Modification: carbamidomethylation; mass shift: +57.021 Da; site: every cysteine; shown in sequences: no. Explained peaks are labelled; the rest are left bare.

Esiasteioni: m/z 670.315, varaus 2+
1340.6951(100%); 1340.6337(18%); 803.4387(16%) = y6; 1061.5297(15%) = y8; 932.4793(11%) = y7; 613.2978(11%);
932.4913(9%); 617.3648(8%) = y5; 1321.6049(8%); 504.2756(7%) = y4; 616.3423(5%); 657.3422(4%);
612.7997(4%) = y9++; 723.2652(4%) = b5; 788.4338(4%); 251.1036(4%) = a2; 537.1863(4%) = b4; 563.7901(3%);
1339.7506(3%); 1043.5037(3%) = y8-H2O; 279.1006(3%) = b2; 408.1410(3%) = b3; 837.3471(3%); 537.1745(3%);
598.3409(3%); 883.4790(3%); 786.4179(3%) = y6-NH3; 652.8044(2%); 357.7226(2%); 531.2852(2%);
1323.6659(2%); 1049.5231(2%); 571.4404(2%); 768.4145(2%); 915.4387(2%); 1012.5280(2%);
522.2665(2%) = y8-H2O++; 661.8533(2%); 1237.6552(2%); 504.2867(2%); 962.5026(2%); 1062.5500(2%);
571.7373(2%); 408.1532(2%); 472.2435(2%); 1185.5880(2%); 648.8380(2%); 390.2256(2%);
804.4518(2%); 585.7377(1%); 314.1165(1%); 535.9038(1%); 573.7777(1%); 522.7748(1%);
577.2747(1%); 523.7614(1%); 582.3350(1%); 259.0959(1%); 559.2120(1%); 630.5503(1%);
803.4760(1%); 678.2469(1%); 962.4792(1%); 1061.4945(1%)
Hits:
  DYEEWLNKDK, near certain
Modifications: none
Calculated monoisotopic mass: 1338.6092 Da
Precursor neutral mass: 1338.615 Da
Order not shown by the fragments: N7-K10

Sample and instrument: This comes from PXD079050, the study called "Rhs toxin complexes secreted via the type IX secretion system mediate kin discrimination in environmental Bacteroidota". The sample material stems from Chryseobacterium nematophagum. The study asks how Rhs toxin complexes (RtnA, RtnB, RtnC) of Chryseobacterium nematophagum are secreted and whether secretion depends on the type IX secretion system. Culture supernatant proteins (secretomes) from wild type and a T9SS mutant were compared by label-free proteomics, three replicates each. Recorded for this sample: material: culture supernatant (secreted proteins); genotype: wild type; time: overnight culture; extract: TCA precipitation. Protein cleavage by trypsin. Mass spectrometer used: timsTOF HT.